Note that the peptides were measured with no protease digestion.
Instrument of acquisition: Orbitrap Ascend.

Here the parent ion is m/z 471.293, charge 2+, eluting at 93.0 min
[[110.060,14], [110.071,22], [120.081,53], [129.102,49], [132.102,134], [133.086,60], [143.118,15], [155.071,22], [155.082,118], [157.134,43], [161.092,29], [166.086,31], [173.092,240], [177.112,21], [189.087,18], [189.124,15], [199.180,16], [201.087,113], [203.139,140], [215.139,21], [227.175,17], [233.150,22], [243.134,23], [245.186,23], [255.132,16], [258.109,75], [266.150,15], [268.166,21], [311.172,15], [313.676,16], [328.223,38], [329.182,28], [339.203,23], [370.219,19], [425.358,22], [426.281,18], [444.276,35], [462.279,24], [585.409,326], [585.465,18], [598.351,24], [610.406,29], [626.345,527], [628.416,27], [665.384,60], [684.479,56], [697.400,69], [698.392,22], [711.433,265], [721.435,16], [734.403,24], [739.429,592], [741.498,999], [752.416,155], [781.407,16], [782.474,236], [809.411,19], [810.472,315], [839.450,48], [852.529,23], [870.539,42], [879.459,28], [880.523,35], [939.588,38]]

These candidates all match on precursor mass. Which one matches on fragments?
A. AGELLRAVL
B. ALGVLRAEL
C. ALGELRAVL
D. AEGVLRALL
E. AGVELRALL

Answer: D (AEGVLRALL). Matching the b and y ions to the spectrum gives 5 for A, 4 for B, 3 for C, 9 for D and 6 for E.

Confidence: 99%
Matched peaks:
mz,ion
132.102,y1
173.092,a2
201.087,b2
227.175,y2-H2O
245.186,y2
258.109,b3
426.281,internal-GVLR
585.409,y5
684.479,y6
697.400,b7
741.498,y7
852.529,y8-H2O
870.539,y8